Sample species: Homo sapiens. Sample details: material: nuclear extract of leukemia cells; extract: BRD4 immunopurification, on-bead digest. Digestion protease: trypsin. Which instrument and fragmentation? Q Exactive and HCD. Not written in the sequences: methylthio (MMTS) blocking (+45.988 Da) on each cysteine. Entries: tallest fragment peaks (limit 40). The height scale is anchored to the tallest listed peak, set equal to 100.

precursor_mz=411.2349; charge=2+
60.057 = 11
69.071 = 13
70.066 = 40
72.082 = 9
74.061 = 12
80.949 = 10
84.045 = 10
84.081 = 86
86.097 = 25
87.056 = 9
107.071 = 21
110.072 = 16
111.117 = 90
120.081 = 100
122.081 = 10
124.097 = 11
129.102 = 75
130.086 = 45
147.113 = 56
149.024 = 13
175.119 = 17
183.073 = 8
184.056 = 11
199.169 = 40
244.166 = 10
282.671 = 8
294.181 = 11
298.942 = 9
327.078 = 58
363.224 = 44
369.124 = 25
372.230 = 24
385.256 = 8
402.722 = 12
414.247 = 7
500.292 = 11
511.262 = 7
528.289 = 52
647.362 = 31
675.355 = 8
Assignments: y1 (147.113) | y2 (294.181) | b4 (414.247) | b5 (528.289) | b6 (675.355) | y1-H2O (129.102) | y1-NH3 (130.086) | b5-NH3 (511.262) | a5 (500.292) | a6 (647.362) | precursor-NH3^2 (402.722) | immonium V (72.082) | immonium T (74.061) | immonium K-NH3 (84.081) | immonium N (87.056) | immonium F (120.081)
What it could be:
#1 RVTGNFK (prob. 0.85)
Theoretical neutral mass: 820.4555 Da
Error: -0.4 ppm
Cleavages seen: 3 of 6
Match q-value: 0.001
Protein: Lamina-associated polypeptide 2, isoforms beta/gamma (TMPO, P42167)
Residues: 297-303
Organism: Homo sapiens
Specificity: one end was not made by the enzyme
Order not shown by the fragments: R1-G4